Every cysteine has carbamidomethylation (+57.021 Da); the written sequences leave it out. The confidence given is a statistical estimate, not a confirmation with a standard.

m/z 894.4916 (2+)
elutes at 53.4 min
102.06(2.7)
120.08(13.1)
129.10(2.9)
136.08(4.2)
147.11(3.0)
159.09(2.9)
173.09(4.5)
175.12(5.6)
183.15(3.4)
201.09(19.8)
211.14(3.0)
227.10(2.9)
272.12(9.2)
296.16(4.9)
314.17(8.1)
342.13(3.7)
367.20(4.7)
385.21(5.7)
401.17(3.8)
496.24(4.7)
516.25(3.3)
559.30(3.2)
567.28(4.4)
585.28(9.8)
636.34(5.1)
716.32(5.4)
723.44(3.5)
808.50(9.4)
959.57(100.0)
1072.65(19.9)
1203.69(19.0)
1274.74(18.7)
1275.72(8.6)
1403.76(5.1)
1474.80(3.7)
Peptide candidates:
1) EALAEAMIPLIGQLYR [99%]
Modified residues: none
Molecular formula: C81H134N20O23S
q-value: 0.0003
Precursor neutral mass: 1786.969 Da
Fragment ions: 959.57 -> y8, 1072.65 -> y9, 201.09 -> b2, 1203.69 -> y10, 585.28 -> b6, 272.12 -> int. AEA, 314.17 -> b3, 385.21 -> b4, 175.12 -> y1, 716.32 -> b7, 1403.76 -> y12, 636.34 -> y5, 296.16 -> b3-18, 496.24 -> b5-18, 367.20 -> b4-18, 173.09 -> a2, 567.28 -> b6-18, 136.08 -> imm. Y, 1474.80 -> y13, 183.15 -> int. IP-28, 211.14 -> int. IP, 102.06 -> a1

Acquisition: Cleavage enzyme: trypsin. Instrument: Q Exactive; fragmentation: HCD.